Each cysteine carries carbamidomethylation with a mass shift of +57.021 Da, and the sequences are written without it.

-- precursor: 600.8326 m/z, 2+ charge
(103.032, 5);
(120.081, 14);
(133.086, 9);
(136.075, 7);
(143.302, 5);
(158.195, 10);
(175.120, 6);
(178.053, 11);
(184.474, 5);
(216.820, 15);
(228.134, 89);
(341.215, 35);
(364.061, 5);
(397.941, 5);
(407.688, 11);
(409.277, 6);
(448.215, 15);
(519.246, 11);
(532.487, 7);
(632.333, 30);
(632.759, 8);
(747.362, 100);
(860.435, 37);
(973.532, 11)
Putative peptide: INLIDLAGSER (prob. 0.99)
PTMs: none
Bonds covered: 7 of 10
From protein: Kinesin-like protein KIF14 (KIF14, Q15058)
Species: Homo sapiens
Peak identities: 175.120 = y1; 228.134 = b2; 341.215 = b3; 448.215 = y4; 519.246 = y5; 632.333 = y6; 747.362 = y7; 860.435 = y8; 973.532 = y9

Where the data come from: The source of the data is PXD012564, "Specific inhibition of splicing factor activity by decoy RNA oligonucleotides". Organism: Homo sapiens. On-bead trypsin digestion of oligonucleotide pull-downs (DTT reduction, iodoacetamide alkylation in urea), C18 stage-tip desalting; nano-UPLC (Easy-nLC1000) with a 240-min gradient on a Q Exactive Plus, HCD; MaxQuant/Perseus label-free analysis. The digest was prepared with trypsin. Where isotope peaks gave a fragment's charge, it was converted to its singly charged m/z.